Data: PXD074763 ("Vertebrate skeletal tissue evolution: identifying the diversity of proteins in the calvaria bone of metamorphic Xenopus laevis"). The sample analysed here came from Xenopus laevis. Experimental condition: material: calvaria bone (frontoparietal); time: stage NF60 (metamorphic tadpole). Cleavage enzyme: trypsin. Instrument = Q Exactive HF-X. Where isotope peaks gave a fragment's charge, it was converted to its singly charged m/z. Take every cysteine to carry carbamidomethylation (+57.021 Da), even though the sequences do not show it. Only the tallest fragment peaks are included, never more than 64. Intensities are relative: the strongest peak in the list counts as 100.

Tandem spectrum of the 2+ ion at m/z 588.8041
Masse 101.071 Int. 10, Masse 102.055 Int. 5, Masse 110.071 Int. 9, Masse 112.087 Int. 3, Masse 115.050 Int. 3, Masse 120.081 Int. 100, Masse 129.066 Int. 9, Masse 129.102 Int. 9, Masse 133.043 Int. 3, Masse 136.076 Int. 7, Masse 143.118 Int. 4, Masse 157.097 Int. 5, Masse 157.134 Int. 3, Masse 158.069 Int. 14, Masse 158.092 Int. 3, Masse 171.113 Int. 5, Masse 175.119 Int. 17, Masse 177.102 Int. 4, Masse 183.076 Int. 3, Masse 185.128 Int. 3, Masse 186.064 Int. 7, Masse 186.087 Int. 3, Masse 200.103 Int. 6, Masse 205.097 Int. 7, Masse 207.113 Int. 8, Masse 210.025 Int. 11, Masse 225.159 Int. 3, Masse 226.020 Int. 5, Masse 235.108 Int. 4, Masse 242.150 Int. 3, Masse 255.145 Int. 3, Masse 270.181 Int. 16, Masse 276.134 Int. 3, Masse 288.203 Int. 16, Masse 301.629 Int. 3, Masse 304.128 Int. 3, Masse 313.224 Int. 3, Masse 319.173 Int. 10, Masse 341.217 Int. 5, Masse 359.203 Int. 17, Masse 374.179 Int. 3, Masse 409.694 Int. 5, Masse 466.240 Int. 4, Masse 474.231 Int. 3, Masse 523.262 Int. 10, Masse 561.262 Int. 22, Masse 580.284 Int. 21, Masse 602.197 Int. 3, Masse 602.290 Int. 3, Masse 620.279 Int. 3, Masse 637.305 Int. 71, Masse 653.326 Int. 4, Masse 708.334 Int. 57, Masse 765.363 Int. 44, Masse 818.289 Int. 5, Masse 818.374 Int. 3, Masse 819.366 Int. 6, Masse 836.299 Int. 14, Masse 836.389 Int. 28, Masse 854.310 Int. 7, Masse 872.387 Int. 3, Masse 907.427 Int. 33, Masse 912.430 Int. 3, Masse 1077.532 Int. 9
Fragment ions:
  101.071 Imm-Q
  112.087 Imm-R-NH3
  120.081 Imm-F
  129.102 a2
  143.118 internal GL-CO
  157.097 b2
  157.134 internal LA-CO
  158.092 y1-NH3
  171.113 internal GL
  175.119 y1
  185.128 internal LA
  200.103 internal AQ
  207.113 internal FS-CO
  235.108 internal FS
  242.150 internal GLA
  255.145 y2-NH3
  270.181 b3
  276.134 internal QF
  313.224 a4
  341.217 b4
  359.203 y3
  409.694 y7-H2O++
  474.231 y4
  561.262 y5
  708.334 y6
  818.374 y7-H2O
  819.366 y7-NH3
  836.389 y7
  907.427 y8
  1077.532 y10
Plausible peptides:
#1 VGLAQFSDSPR, near certain
Elemental formula: C51H81N15O17
Share of listed intensity explained: 55%
Order not shown by the fragments: S9-P10